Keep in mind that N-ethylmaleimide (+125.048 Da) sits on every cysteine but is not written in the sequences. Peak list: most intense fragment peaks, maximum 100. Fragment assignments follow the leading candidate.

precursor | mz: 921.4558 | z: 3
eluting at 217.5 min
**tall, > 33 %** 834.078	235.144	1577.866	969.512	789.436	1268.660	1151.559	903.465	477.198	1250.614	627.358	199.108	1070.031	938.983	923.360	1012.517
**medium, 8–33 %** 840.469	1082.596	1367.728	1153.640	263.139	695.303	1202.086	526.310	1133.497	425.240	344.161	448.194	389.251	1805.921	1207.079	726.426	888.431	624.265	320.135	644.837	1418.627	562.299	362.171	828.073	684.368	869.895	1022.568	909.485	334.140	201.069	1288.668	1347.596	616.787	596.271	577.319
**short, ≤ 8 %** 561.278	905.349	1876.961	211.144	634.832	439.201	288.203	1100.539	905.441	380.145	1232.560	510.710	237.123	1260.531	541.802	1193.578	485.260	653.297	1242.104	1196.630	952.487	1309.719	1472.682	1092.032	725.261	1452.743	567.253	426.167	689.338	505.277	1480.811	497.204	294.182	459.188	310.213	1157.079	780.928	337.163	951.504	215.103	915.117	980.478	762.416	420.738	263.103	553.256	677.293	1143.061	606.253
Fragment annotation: y(2) +LR 288.203; y(3) +T 389.251; y(4) +H 526.310; y(5) +T 627.358; y(6) +V 726.426; y(7) +N 840.469; y(7)^2+ 420.738; y(8) +E 969.512; y(8)^2+ 485.260; y(9) +I 1082.596; y(9)^2+ 541.802; y(10) +A 1153.640; y(10)^2+ 577.319; y(11) +D 1268.660; y(11)^2+ 634.832; y(12) +V 1367.728; y(12)^2+ 684.368; y(13) +I 1480.811; y(14) +P 1577.866; y(14)^2+ 789.436; y(15) +C 1805.921; y(15)^2+ 903.465; y(16) +A 1876.961; y(16)^2+ 938.983; y(17)^2+ +F 1012.517; y(18)^2+ +D 1070.031; y(19)^2+ +Y 1151.559; y(20)^2+ +T 1202.086; y(21)^2+ +P 1250.614; y(21)^3+ 834.078; y(22)^3+ +Y 888.431; b(2) +VY 263.139; y(8)-H2O 951.504; y(8)-NH3 952.487; y(14)-NH3^2+ 780.928; y(20)-NH3^2+ 1193.578; y(21)-NH3^2+ 1242.104; a(2) 235.144; PT internal 199.108; PI internal 211.144; VD internal 215.103; DF internal 263.103; PIV internal 310.213; DFA internal 334.140; YPT-H2O internal 344.161; YPT internal 362.171; TYD internal 380.145; PIVD internal 425.240; YDF internal 426.167; CPI internal 439.201; PTYD internal 477.198; YDFA internal 497.204; PTYDF internal 624.265; PTYDFA internal 695.303
What it could be:
* VYPTYDFACPIVDAIENVTHTLR (99%)
Calculated mass: 2761.3422 Da
Intensity explained: 77%
Bond coverage: 21 of 22
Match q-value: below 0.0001
Source protein: Bifunctional glutamate/proline--tRNA ligase (GluProRS, P28668)
Residues: 379-401
Protein's organism: Drosophila melanogaster

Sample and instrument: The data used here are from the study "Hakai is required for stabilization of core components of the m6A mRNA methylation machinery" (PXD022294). Material from Drosophila melanogaster was analysed. The proteins were cleaved with trypsin. The instrument was Q Exactive Plus, and the fragmentation method was HCD.